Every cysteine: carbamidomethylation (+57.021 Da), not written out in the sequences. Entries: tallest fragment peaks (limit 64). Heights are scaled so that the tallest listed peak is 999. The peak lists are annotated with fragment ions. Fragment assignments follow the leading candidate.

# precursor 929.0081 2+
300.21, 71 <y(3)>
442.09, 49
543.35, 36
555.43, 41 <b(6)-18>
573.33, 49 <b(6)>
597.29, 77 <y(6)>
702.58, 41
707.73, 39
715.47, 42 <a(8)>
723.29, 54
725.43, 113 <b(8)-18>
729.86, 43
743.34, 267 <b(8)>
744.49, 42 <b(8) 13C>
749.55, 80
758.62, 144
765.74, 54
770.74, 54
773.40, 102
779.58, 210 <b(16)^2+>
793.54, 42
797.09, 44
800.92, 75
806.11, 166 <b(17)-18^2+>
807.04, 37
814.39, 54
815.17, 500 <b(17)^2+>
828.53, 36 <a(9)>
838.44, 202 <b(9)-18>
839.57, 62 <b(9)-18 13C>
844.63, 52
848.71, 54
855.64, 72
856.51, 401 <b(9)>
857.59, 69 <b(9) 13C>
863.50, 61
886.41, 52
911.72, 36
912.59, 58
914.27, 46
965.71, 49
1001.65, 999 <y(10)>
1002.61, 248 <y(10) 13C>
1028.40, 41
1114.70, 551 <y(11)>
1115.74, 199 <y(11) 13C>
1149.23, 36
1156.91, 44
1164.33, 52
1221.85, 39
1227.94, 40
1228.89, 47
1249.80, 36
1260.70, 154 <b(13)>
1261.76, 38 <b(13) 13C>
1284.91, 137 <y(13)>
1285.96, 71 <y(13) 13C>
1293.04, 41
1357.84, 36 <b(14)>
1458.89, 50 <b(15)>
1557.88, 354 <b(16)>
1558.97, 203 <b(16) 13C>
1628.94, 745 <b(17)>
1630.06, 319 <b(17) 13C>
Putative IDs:
1. AESGDLGILPGHIPTVAPL (very strong)
Chemical formula: C84H137N21O26
Mass error: -1.5 ppm
Matched intensity: 78%
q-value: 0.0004
Source protein: ATP synthase epsilon chain (atpC, P37812)
Species: Bacillus subtilis
Observed mass: 1856.002 Da
Cleavage: one end was not made by the enzyme
Stretches of unproven order: A1-L6, G7-I8, P10-I13, P18-L19

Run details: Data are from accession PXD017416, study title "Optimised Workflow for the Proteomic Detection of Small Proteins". The sample was obtained from Bacillus subtilis subsp. subtilis str. 168. Experimental condition: strain: 168 trp+; material: cells (intracellular proteins); extract: Lys-C digest; method: LTQ Orbitrap Elite, CID. MS2 fragmentation method: CID. Expect fragment mass errors of up to 0.5 m/z.